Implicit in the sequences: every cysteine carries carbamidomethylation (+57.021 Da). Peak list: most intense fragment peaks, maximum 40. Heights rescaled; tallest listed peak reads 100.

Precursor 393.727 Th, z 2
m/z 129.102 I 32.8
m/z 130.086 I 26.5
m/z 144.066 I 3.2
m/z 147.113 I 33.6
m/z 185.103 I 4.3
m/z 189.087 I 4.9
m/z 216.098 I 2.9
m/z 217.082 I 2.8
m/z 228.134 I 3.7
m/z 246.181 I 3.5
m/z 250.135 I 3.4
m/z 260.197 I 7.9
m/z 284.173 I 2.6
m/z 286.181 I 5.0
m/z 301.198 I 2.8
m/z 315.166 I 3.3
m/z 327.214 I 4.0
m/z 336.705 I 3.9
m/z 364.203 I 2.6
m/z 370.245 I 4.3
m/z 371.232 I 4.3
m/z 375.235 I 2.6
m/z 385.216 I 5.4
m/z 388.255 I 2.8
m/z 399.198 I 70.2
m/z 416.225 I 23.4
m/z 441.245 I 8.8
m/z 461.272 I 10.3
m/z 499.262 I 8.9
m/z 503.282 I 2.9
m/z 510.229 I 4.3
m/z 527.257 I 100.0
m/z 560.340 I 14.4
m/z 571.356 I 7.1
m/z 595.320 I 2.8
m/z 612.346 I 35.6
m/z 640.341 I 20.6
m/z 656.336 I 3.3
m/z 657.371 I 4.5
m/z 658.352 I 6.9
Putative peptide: NNVAQLK 70%
Measured neutral mass: 785.439 Da
Marked peaks:
y1 147.113
y2 260.197
y3 388.255
y6^2+ 336.705
b4 399.198
b5 527.257
b6 640.341
y1-18 129.102
y1-17 130.086
y3-18 370.245
y3-17 371.232
b5-17 510.229
a5 499.262
a6 612.346
parent-17^2+ 385.216

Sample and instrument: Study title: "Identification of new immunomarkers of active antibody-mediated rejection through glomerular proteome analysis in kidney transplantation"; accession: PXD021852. Source species: Homo sapiens. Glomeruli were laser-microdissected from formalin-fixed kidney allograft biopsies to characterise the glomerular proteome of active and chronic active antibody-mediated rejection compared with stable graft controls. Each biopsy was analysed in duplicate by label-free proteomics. Experimental condition: material: laser-microdissected glomeruli from FFPE kidney allograft biopsy. Proteins were subjected to digestion with trypsin. Instrument = Orbitrap Fusion Lumos.